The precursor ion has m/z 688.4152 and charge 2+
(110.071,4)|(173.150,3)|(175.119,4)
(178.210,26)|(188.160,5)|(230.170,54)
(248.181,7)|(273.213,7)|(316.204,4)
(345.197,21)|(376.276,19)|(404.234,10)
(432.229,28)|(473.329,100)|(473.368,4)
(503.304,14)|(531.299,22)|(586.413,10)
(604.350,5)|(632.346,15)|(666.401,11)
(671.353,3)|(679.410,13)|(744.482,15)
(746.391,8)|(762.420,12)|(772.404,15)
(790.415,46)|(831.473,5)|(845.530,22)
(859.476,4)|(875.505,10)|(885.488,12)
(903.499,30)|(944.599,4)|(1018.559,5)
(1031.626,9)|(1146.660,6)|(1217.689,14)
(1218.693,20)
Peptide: (tmt)-DSVTGTLPK(tmt)
Confidence in the match: 99%
Also possible: n/a
Modified residues: a TMT 6/10/11-plex tag on the N-terminus and a TMT 6/10/11-plex tag on K9; Bonds covered: 7 of 8; Protein match: Kallikrein B1 (KLKB1, A0ABI7X684); Residues: 95-103
Matched peaks: 376.276 (y1) | 473.329 (y2) | 586.413 (y3) | 744.482 (y5) | 845.530 (y6) | 944.599 (y7) | 1031.626 (y8) | 345.197 (b1) | 432.229 (b2) | 531.299 (b3) | 632.346 (b4) | 790.415 (b6) | 903.499 (b7) | 671.353 (b5-H2O) | 772.404 (b6-H2O) | 885.488 (b7-H2O) | 404.234 (a2) | 503.304 (a3) | 604.350 (a4) | 762.420 (a6) | 875.505 (a7) | 679.410 (precursor-H2O²⁺) | 230.170 (whole tag)

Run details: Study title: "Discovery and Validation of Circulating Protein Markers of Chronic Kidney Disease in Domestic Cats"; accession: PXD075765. Species of origin: Felis catus. The digest was prepared with trypsin. The mass spectrometer was Orbitrap Fusion Lumos.